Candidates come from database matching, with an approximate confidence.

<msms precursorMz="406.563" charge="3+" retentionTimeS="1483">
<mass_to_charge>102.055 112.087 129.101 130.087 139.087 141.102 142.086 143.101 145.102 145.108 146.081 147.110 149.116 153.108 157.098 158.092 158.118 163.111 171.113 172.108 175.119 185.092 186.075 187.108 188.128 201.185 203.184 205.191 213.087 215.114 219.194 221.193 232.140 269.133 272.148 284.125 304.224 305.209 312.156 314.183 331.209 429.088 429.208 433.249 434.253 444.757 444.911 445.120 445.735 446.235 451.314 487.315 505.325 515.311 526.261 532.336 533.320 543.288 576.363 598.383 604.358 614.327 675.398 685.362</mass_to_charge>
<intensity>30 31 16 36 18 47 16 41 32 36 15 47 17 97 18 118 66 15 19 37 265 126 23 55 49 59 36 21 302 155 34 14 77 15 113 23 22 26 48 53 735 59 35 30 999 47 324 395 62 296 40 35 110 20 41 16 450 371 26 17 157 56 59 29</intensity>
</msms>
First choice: [+304.2054]-EVAAPDVGR
Reliability: almost certain
Not ruled out: -
Modified residues: an iTRAQ 8-plex tag on the N-terminus
Share of listed intensity explained: 72%
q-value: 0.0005
Source protein: Flotillin-2 (Flot2, Q9Z2S9)
Order taken from the database: none
Annotated peaks: b1 = 434.25, y3 = 331.21, b2 = 533.32, y5 = 543.29, internal PD = 213.09, y4 = 446.24, y1 = 175.12, b3 = 604.36, y2-NH3 = 215.11, internal PD-CO = 185.09, y1-NH3 = 158.09, y5²⁺ = 272.15, a2 = 505.33, y2 = 232.14, b4 = 675.40, y6 = 614.33, y3-NH3 = 314.18, internal PDV = 312.16, y5-NH3 = 526.26, y4-NH3 = 429.21, immonium R-NH3 = 112.09, immonium E = 102.06, y7 = 685.36, a3 = 576.36, cleaved tag = 305.21, internal APD = 284.13, b2-H2O = 515.31, internal VA = 171.11, internal VG = 157.10, internal VG-CO = 129.10

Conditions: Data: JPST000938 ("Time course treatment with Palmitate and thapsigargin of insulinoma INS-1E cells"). Sample from Rattus rattus. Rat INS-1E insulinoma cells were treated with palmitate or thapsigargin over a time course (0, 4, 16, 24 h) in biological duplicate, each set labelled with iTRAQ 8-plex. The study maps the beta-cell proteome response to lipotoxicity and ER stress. Recorded for this sample: material: INS-1E insulinoma cells; strain: INS-1E. Digestion was done with trypsin. MS/MS on LTQ Orbitrap Velos, fragmentation by HCD.